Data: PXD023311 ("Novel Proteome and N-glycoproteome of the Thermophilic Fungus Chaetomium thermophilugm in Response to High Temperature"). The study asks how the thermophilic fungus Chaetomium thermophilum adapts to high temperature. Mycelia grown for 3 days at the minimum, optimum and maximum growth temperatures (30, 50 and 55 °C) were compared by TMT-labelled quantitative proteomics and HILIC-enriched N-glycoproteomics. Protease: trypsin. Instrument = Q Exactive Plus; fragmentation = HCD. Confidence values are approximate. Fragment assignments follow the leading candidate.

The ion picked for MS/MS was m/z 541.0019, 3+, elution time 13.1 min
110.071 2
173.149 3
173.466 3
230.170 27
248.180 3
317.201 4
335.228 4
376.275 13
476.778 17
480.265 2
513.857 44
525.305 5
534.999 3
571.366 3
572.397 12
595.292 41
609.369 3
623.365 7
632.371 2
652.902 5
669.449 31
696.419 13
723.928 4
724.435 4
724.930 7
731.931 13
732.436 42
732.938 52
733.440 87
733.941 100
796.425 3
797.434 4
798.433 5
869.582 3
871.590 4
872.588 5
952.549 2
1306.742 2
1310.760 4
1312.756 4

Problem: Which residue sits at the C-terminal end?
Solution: K (lysine).

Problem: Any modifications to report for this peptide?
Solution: Yes, it bears a TMT 6/10/11-plex tag on the N-terminus, a TMT 6/10/11-plex tag on K4 and a TMT 6/10/11-plex tag on K8.

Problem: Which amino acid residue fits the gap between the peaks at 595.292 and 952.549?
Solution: Measured gap 357.257 versus residue mass 357.258: a match to lysine (K) with a TMT 6/10/11-plex tag.

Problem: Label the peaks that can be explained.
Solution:
  230.17 intact tag
  317.20 b1
  335.23 y4++
  376.28 y1
  476.78 b4++
  480.27 b2
  513.86 y5++
  525.31 b5++
  535.00 p-H2O+++
  571.37 y6++
  572.40 y3
  595.29 b3
  623.37 b7++
  652.90 y7++
  669.45 y4
  952.55 b4

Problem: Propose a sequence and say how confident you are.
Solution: [TMT6plex]-SYDK[TMT6plex]PPVK[TMT6plex] [very strong]

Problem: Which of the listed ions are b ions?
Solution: b1, b2, b3, b4, b5 and b7.

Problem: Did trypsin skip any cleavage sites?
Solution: No site was missed.

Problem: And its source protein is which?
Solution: Eukaryotic translation initiation factor 3 subunit D (CTHT_0003590, G0RZN4, Chaetomium thermophilum), residues 222 to 229.